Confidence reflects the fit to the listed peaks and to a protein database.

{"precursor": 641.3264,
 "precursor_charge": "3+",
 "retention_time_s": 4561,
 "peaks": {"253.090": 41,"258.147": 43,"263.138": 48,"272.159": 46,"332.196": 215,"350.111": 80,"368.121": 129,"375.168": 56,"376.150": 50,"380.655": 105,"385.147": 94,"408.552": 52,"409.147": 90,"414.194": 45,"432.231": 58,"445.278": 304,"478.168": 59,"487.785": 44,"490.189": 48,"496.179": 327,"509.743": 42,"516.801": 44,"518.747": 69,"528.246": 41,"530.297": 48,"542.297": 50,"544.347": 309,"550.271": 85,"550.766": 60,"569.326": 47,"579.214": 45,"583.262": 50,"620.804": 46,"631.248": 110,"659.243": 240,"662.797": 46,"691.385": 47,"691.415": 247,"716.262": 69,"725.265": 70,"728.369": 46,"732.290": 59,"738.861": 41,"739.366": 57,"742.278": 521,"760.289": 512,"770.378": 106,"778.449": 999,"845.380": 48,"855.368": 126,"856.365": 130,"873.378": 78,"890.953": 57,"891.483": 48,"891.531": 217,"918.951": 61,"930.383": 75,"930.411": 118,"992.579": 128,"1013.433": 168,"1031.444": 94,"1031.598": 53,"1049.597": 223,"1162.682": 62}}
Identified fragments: [(778.449, "y7"), (742.278, "b6-H2O"), (760.289, "b6"), (496.179, "b4"), (544.347, "y5"), (445.278, "y4"), (691.415, "y6"), (659.243, "b5"), (1049.597, "y10"), (891.531, "y8"), (332.196, "y3"), (1013.433, "b9-H2O"), (856.365, "b7-H2O isotope"), (368.121, "b3"), (992.579, "y9"), (855.368, "b7-H2O"), (631.248, "a5"), (380.655, "b6++"), (1031.444, "b9"), (350.111, "b3-H2O"), (873.378, "b7"), (1162.682, "y11"), (478.168, "b4-H2O"), (1031.598, "y10-H2O"), (845.380, "a7"), (272.159, "int. TLG"), (487.785, "y9-H2O++"), (258.147, "y2-NH3"), (253.090, "b2")]
Assignment: DHDQYTLGTLSFVIGQK [high, 99%]
Modified residues: none | Precursor mass error: -0.4 ppm | Bond coverage: 13 of 16 | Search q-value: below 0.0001 | Observed mass: 1920.957 Da

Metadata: Taxon: Adineta vaga. The digestion used trypsin. The spectra were recorded on timsTOF Pro.